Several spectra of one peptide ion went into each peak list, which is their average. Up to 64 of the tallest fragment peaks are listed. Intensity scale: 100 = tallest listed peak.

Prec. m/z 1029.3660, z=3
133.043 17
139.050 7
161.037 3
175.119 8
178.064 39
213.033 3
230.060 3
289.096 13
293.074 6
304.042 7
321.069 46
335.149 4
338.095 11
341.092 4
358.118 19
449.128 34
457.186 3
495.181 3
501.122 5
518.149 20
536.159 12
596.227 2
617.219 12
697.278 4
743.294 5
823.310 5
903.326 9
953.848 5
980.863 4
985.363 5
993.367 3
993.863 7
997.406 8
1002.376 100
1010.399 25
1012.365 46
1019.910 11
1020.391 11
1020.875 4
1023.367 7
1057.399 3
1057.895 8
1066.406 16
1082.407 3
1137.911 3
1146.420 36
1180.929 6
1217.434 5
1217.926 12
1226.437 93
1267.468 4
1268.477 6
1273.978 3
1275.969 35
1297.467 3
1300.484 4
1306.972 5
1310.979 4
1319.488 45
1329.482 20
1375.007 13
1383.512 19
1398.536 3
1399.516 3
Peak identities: y1 at 175.119, y2 at 335.149, y3 at 495.181, y4 at 596.227, y5 at 697.278, y7 at 985.363, y10 at 1329.482, y11²⁺ at 743.294, y12²⁺ at 823.310, y13²⁺ at 903.326, y14²⁺ at 953.848, y15²⁺ at 1002.376, y16²⁺ at 1066.406, y17²⁺ at 1146.420, y18²⁺ at 1226.437, y19²⁺ at 1275.969, y20²⁺ at 1319.488, y21²⁺ at 1383.512, b2 at 321.069, b3 at 449.128, b4 at 536.159, y15-H2O²⁺ at 993.367, y15-NH3²⁺ at 993.863, y16-H2O²⁺ at 1057.399, y16-NH3²⁺ at 1057.895, y17-NH3²⁺ at 1137.911, y18-H2O²⁺ at 1217.434, y18-NH3²⁺ at 1217.926, y19-NH3²⁺ at 1267.468, y20-NH3²⁺ at 1310.979, y21-NH3²⁺ at 1375.007, b4-H2O at 518.149, b5-H2O at 617.219, a1 at 133.043, a2 at 293.074, parent-H2O³⁺ at 1023.367, internal C[Carbamidomethyl]Q at 289.096
Peptide matches: {"C[Carbamidomethyl]C[Carbamidomethyl]QSVC[Carbamidomethyl]C[Carbamidomethyl]QPTC[Carbamidomethyl]C[Carbamidomethyl]RPSC[Carbamidomethyl]C[Carbamidomethyl]QTTC[Carbamidomethyl]C[Carbamidomethyl]R": 0.99}
Modifications: carbamidomethylation on C1, carbamidomethylation on C2, carbamidomethylation on C6, carbamidomethylation on C7, carbamidomethylation on C11, carbamidomethylation on C12, carbamidomethylation on C16, carbamidomethylation on C17, carbamidomethylation on C21 and carbamidomethylation on C22
Molecular formula: C110H184N42O42S10
Backbone bonds with an ion: 18 of 22
Order taken from the database: P14-C16, C17-Q18

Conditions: The biological material was derived from Homo sapiens. Ions fragmented via HCD.